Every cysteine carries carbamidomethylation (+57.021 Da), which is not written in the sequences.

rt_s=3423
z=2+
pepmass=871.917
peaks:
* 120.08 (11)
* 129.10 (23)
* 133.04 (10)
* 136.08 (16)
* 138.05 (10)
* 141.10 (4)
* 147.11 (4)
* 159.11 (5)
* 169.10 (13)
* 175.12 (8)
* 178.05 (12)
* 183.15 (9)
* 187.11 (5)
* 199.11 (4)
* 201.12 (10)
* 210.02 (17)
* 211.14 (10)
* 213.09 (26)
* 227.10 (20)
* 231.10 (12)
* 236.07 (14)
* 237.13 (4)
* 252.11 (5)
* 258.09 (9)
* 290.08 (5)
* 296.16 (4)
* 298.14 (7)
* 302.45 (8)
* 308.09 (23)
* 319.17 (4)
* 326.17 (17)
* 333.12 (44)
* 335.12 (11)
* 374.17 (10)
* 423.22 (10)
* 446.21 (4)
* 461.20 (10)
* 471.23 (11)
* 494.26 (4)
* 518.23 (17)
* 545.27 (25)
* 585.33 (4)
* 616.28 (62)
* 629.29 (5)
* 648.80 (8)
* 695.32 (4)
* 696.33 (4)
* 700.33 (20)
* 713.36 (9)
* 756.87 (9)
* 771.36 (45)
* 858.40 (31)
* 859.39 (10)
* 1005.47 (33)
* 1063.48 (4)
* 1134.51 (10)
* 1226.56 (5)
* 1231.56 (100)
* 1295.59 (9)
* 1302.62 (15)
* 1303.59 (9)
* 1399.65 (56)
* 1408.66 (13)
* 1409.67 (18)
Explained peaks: 175.12 -> y1 +R | 319.17 -> y3 +SG | 545.27 -> y5 +PE | 771.36 -> y7 +PE | 858.40 -> y8 +S | 1005.47 -> y9 +F | 1134.51 -> y10 +E | 1231.56 -> y11 +P | 616.28 -> y11++ | 1399.65 -> y13 +PA | 700.33 -> y13++ | 756.87 -> y14++ +L | 231.10 -> b2 +ET | 213.09 -> b2-H2O | 326.17 -> b3-H2O | 423.22 -> b4-H2O | 494.26 -> b5-H2O | 141.10 -> internal PA-CO | 169.10 -> internal PA | 183.15 -> internal LP-CO | 199.11 -> internal PE-CO | 211.14 -> internal LP | 227.10 -> internal PE | 298.14 -> internal APE | 374.17 -> internal PEF | 461.20 -> internal PEFS | 629.29 -> internal PAPEFS | 120.08 -> Imm-F
Peptide matches:
#1 ETLPAPEFSPEPESGR - high, 99%
Theoretical neutral mass: 1741.8159 Da | Share of listed intensity explained: 60% | Cleavages seen: 10 of 15 | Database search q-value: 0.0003 | From protein: Alpha-1B-glycoprotein (A1BG, P04217) | Position in protein: 304-319 | Protein's organism: Homo sapiens | Observed mass: 1741.819 Da | Specificity: one end was not made by the enzyme | Order taken from the database: E1-T2, P4-A5, P10-E11, P12-E13, S14-G15

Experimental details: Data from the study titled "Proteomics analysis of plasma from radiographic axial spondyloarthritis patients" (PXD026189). Biological source: Homo sapiens. Plasma proteomics of biologic-naive axial spondyloarthritis patients before and during treatment with the TNF inhibitor adalimumab, sampled at baseline, day 3-5, week 2 and week 14. Patients were classified as responders or non-responders by ASAS20 at week 14 to find markers of treatment effect and response. Conditions of this sample: material: depleted plasma; treatment: adalimumab; clinical group: axial spondyloarthritis, non-responder. Proteins were cut into peptides with trypsin. Source instrument: Q Exactive HF.